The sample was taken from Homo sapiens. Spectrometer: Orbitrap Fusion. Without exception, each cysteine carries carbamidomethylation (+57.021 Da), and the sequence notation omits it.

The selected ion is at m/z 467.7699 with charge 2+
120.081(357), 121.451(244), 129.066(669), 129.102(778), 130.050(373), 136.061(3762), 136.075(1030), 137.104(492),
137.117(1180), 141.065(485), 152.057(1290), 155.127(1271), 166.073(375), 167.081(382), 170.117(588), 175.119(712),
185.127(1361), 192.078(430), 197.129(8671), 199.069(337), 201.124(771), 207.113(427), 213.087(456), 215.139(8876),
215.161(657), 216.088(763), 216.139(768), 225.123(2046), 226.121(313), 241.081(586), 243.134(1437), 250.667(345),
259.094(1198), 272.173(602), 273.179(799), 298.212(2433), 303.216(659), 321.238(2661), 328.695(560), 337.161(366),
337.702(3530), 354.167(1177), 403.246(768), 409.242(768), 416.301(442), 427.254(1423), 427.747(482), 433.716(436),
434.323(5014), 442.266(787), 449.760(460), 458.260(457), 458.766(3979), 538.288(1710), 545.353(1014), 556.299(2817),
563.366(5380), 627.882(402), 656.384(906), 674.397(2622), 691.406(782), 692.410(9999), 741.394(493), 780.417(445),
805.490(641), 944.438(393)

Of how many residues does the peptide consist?
Length: 7 residues.

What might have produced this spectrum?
{"EIEEK(+8.01)LR(+10.01)": "85%", "ELEEK(+8.01)LR(+10.01)": "5%", "ELEEK(+8.01)IR(+10.01)": "5%"}
I/L variants: identical fragment masses.

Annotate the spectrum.
y1 = 185.127, a2 = 215.139, a2 isotope = 216.139, b2-H2O = 225.123, int(EE-H2O) = 241.081, b2 = 243.134, int(EE) = 259.094, y4-H2O(2+) = 273.179, y2 = 298.212, y5-H2O(2+) = 337.702, b3-H2O = 354.167, y6(2+) = 403.246, y3 = 434.323, p-H2O(2+) = 458.766, y4-H2O = 545.353, y4 = 563.366, y5-H2O = 674.397, y5 = 692.410, y6 = 805.490

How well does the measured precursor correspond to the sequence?
The error is +0.2 ppm, given a calculated m/z of 467.7698.

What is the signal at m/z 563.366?
That peak, m/z 563.366, is y4: the last 4 residues (EKLR), charge 1+.